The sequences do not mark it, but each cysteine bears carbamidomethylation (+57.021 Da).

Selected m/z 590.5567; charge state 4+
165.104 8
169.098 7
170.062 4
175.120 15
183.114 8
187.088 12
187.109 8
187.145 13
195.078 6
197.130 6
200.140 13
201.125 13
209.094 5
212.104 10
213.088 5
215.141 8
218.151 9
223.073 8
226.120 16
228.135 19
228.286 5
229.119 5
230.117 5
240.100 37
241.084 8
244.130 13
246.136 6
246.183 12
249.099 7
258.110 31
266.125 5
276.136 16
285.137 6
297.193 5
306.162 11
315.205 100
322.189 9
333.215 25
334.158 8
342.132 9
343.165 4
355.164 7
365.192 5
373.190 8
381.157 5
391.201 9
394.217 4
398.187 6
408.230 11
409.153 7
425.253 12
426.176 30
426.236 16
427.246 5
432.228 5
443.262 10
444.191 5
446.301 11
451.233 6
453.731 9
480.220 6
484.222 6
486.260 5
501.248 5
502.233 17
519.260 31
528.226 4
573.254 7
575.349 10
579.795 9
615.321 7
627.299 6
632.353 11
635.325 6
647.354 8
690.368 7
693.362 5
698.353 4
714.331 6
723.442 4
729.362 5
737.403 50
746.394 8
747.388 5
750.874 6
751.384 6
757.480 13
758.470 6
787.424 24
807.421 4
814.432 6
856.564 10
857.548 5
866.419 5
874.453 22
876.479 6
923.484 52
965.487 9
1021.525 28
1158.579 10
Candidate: DKFQINLDVQHFSPDEISVK
Match confidence: 0.99
Modifications: none
Calculated mass: 2358.1856 Da
Precursor error: +5.1 ppm
Bond coverage: 16 of 19
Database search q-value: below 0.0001
Source protein: Heat shock protein hsp23.7 (Hsp23.7, Q5R1P4)
Residues: 88-107
Measured neutral mass: 2358.198 Da
Residues whose order the peaks leave open: D1-K2, V9-Q10, V19-K20
Marked peaks:
mz,ion
246.183,y2 +VK
333.215,y3 +S
446.301,y4 +I
575.349,y5 +E
690.368,y6 +D
787.424,y7 +P
394.217,y7^2
874.453,y8 +S
1021.525,y9 +F
1158.579,y10 +H
579.795,y10^2
693.362,y12^2 +VQ
750.874,y13^2 +D
807.421,y14^2 +L
244.130,b2 +DK
391.201,b3 +F
519.260,b4 +Q
632.353,b5 +I
746.394,b6 +N
315.205,y3-H2O
215.141,y4-NH3^2
226.120,b2-H2O
373.190,b3-H2O
501.248,b4-H2O
502.233,b4-NH3
615.321,b5-NH3
729.362,b6-NH3
342.132,PDE internal
343.165,NLD internal
365.192,VQH internal
480.220,DVQH internal
Further peaks fit a co-eluting peptide: EQWFFQPAK, 2+, precursor 590.80. Ions: y2 218.151, b2 258.110, y4 443.262, b3 444.191, y6 737.403, y7 923.484

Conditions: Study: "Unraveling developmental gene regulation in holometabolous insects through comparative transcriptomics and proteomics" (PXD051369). Sample organism: Bombyx mori. Sample conditions: material: whole animal; time: egg, freshly laid (white); stage: egg. Protease: trypsin. Fragmentation by HCD; spectra measured on Orbitrap Exploris 480.